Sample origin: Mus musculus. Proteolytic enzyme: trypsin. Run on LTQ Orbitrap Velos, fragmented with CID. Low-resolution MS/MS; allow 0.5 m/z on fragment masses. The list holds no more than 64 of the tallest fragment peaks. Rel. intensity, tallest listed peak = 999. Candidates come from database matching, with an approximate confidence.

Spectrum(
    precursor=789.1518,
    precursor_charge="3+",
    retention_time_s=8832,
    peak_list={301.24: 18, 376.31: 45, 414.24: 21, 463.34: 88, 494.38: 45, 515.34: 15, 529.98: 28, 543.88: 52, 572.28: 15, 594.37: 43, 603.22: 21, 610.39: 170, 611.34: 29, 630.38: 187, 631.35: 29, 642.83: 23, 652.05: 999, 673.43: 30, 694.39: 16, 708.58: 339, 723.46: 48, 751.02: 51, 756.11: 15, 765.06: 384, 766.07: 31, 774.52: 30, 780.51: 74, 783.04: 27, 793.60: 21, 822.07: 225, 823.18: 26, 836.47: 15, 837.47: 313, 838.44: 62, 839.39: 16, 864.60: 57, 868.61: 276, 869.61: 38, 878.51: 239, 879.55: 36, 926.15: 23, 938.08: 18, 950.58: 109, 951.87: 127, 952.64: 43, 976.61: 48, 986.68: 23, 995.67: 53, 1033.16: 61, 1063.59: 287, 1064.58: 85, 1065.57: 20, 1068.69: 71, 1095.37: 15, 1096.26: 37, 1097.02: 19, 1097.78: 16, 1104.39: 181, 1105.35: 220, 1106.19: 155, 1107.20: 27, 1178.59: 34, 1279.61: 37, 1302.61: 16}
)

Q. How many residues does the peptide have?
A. Residue count: 16.

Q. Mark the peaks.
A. y1 (376.31), y2 (463.34), y3 (610.39), y4 (723.46), y5 (780.51), y6 (837.47), y7 (950.58), y8 (1063.59), y9 (1178.59), y10 (1279.61), y12^2+ (868.61), y13^2+ (926.15), y14^2+ (976.61), y15^2+ (1033.16), b1 (301.24), b2 (414.24), b3 (515.34), b4 (630.38), b5^2+ (494.38), b6^2+ (543.88), b7^2+ (594.37), b8^2+ (652.05), b9^2+ (708.58), b10^2+ (765.06), b11^2+ (793.60), b12^2+ (822.07), b13^2+ (878.51), b14^2+ (951.87), b15^2+ (995.67), b6-H2O (1068.69), b15-H2O^2+ (986.68), y3 iso1 (611.34), y6 iso1 (838.44), y8 iso1 (1064.58)

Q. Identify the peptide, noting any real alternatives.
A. [TMT6plex]-ALTDK[TMT6plex]VTDLLGGLFSK[TMT6plex]
Match probability: 99%
Alternative assignments: none in contention

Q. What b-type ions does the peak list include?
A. b1, b2, b3, b4, b5, b6, b7, b8, b9, b10, b11, b12, b13, b14 and b15.

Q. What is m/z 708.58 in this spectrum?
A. The signal at m/z 708.58 corresponds to b9^2+, namely the first 9 residues (ALTDKVTDL), charge 2+.